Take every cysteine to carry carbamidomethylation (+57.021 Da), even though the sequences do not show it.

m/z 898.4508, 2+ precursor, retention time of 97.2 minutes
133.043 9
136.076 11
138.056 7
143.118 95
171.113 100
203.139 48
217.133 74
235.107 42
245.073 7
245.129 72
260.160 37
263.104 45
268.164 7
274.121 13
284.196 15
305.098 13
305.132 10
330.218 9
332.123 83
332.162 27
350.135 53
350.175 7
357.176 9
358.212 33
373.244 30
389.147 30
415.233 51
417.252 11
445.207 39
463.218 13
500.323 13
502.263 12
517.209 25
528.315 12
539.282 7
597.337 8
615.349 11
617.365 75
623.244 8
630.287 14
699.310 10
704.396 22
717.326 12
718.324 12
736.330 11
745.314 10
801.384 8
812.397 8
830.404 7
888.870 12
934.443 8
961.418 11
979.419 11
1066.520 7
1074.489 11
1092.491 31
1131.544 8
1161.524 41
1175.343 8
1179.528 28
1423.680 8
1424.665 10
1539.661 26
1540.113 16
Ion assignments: 203.139 (y2+ +LA), 260.160 (y3+ +G), 373.244 (y4+ +I), 617.365 (y6+ +PF), 704.396 (y7+ +S), 263.104 (b2+ +DF), 350.135 (b3+ +S), 463.218 (b4+ +I), 623.244 (b5+ +C), 736.330 (b6+ +L), 979.419 (b8+ +DQ), 1092.491 (b9+ +L), 1179.528 (b10+ +S), 332.123 (b3-H2O+), 445.207 (b4-H2O+), 718.324 (b6-H2O+), 961.418 (b8-H2O+), 1074.489 (b9-H2O+), 1161.524 (b10-H2O+), 235.107 (a2+), 143.118 (int(IG-CO)), 171.113 (int(IG)), 217.133 (int(PF-CO)), 245.129 (int(PF)), 274.121 (int(IC)), 284.196 (int(IGL)), 332.162 (int(SPF)), 357.176 (int(LDQ)), 358.212 (int(PFI)), 389.147 (int(CLD)), 415.233 (int(PFIG)), 517.209 (int(CLDQ)), 528.315 (int(PFIGL)), 133.043 (imm(C(cam)))
Sequence: DFSICLDQLSPFIGLA - confident
Mods: only the fixed ones
Molecular formula: C82H126N18O25S
Theoretical neutral mass: 1794.8862 Da
Precursor error: +0.5 ppm
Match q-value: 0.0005
Source protein: Apolipophorin (PSYICH_LOCUS3168, A0A9P0CET2)
Taxon: Psylliodes chrysocephalus
Neutral mass: 1794.887 Da
Specificity: one end was not made by the enzyme
Order not fixed by the main ion series: D1-F2, D7-Q8, P11-F12, L15-A16

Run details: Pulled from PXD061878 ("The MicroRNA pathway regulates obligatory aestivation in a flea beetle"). The sample under study is from Psylliodes chrysocephalus. Conditions of this sample: material: whole body, adult females (pool of 4). The peptides result from digestion with trypsin. Instrument: Q Exactive; fragmentation: HCD.